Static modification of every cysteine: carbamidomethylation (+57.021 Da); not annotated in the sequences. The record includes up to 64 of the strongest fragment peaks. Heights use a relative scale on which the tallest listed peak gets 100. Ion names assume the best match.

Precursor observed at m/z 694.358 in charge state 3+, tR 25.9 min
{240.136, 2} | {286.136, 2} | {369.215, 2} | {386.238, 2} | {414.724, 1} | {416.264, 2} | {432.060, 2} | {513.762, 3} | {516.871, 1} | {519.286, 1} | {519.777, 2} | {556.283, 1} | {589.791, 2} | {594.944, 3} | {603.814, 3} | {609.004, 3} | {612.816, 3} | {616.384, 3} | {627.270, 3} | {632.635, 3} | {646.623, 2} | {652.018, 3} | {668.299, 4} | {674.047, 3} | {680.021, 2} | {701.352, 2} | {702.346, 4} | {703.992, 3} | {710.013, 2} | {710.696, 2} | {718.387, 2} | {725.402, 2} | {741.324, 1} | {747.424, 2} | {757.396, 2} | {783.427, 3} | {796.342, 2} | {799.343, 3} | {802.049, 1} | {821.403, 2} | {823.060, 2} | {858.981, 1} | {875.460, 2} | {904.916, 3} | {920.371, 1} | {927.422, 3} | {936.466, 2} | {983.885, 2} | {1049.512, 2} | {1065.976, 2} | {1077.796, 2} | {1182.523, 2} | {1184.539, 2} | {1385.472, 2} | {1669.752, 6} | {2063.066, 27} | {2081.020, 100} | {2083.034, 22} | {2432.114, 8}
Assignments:
416.26 → y3 +IQR
616.38 → y5 +TV
747.42 → y6 +M
519.78 → y8^2 +YQ
783.43 → y13^2
603.81 → b10^2
513.76 → b9-NH3^2
Leading candidate: EEEKTQIGKYQMTVIQR
Confidence: good, 90%
Not ruled out: -
Elemental formula: C89H149N25O30S
Monoisotopic mass: 2080.0623 Da
Bond coverage: 6 of 16
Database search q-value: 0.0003
From protein: Hypothetical lipoprotein (Fjoh_1034, A5FL42)
Protein positions: 24-40
Taxon: Flavobacterium johnsoniae
Observed mass: 2080.052 Da

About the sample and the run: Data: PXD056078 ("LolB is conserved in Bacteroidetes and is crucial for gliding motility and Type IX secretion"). The sample comes from Flavobacterium johnsoniae. Proteolytic enzyme: trypsin. Acquisition instrument: timsTOF Pro.